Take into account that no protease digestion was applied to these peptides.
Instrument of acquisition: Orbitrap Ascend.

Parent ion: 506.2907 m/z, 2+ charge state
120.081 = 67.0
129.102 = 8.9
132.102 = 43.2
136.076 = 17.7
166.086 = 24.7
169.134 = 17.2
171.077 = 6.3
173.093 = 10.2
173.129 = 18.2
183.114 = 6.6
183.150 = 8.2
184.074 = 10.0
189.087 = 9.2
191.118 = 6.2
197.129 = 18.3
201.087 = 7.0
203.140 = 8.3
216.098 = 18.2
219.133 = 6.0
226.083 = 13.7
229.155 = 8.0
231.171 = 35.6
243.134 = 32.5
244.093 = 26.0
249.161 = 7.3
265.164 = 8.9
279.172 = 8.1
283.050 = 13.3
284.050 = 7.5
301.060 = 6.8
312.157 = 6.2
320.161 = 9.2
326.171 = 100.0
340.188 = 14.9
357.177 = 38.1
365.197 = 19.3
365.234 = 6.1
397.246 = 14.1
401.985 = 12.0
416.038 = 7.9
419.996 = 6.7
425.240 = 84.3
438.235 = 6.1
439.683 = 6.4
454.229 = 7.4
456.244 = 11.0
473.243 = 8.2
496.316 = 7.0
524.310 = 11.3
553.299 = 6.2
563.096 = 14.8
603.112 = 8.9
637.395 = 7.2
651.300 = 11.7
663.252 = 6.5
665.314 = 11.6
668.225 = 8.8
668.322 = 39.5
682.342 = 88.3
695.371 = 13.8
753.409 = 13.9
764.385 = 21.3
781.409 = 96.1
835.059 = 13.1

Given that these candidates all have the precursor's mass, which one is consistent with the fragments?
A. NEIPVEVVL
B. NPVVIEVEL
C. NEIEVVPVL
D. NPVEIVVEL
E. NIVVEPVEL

A; NEIPVEVVL. Match counts for b and y ions: 8 for A, 1 for B, 5 for C, 2 for D and 1 for E.

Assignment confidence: 99%
Ion assignments: y_1 (132.102), a_2 (216.098), b_2-H2O (226.083), y_2 (231.171), b_2 (244.093), int(PVE) (326.171), int(EIP) (340.188), b_3 (357.177), int(PVEV) (425.240), b_4 (454.229), int(PVEVV) (524.310), b_5 (553.299), y_6-H2O (637.395), b_6-NH3 (665.314), b_6 (682.342), b_7-NH3 (764.385), b_7 (781.409)